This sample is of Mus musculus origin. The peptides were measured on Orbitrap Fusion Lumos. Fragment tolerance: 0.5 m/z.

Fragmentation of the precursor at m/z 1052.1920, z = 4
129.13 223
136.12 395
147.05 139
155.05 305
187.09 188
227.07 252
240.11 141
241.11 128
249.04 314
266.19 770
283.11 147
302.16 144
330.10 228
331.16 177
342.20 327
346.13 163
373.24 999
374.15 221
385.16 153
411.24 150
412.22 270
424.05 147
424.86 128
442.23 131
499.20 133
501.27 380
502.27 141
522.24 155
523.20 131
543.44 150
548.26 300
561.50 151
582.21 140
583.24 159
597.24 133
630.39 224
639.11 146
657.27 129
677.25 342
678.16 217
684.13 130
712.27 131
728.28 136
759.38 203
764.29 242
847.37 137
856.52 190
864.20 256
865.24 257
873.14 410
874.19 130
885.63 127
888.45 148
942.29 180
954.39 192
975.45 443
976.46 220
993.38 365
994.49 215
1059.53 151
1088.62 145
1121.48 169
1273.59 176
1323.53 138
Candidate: HQPGQESTQQSDVTEDGES(ph)PEDPSGTEGQLSEEEKPEK (prob. 80%) / HQPGQESTQQSDVT(ph)EDGESPEDPSGTEGQLSEEEKPEK (prob. 10%)
These differ only in where the modification sits.
Taxon: Mus musculus; Neutral mass: 4204.739 Da
Labelled peaks (first sequence): {"129.13": "y1-H2O", "147.05": "y1", "187.09": "y3++", "249.04": "b2-NH3", "266.19": "b2", "346.13": "b3-NH3", "373.24": "y3", "374.15": "y3 isotope", "501.27": "y4", "502.27": "y4 isotope", "548.26": "b5", "561.50": "b10++", "630.39": "y5", "677.25": "b6", "712.27": "b13++", "759.38": "y6", "764.29": "b7", "847.37": "b8-H2O", "865.24": "b8", "873.14": "y16++", "888.45": "y7", "975.45": "y8", "976.46": "y8 isotope", "993.38": "b9", "994.49": "b9 isotope", "1088.62": "y9", "1121.48": "b10", "1273.59": "y11", "1323.53": "b12 or b24++"}